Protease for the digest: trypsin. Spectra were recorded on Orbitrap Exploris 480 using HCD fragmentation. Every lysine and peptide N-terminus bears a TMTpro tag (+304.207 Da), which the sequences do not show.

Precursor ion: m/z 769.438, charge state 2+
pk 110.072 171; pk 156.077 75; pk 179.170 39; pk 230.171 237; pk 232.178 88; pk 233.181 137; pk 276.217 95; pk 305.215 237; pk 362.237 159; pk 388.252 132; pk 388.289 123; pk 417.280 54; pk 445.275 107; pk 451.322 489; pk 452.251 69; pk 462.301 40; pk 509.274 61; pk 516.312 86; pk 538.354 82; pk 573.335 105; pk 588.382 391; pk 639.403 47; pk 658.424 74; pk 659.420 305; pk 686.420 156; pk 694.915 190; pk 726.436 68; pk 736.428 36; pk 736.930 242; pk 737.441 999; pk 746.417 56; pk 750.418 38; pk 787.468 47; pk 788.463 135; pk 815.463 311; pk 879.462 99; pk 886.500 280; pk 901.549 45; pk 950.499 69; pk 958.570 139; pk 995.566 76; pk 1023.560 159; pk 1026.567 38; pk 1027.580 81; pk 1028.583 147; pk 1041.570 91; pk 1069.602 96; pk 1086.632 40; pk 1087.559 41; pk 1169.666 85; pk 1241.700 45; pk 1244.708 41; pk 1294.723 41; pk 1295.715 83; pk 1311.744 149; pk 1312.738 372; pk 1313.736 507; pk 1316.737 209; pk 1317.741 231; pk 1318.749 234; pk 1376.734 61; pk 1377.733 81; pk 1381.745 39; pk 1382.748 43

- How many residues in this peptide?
  8 amino acid residues.

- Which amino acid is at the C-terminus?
  K = lysine.

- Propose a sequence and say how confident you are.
  M[+15.9949]QGLEAHK (firm)

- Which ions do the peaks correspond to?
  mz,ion
110.07,imm H
305.22,cleaved tag
451.32,y1+
452.25,b1+
516.31,b2-CH4SO+
573.34,b3-CH4SO+
588.38,y2+
659.42,y3+
686.42,b4-CH4SO+
737.44,precursor-CH4SO++
750.42,b4+
788.46,y4+
815.46,b5-CH4SO+
879.46,b5+
886.50,b6-CH4SO+
901.55,y5+
950.50,b6+
958.57,y6+
1023.56,b7-CH4SO+
1069.60,y7-NH3+
1086.63,y7+
1087.56,b7+

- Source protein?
  Tricarboxylate transport protein, mitochondrial (Slc25a1, Q8JZU2), residues 248 to 255.

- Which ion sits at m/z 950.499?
  The peak at m/z 950.499 is assigned to b6+, which represents the first 6 residues (MQGLEA), charge 1+.

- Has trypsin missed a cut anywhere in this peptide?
  None.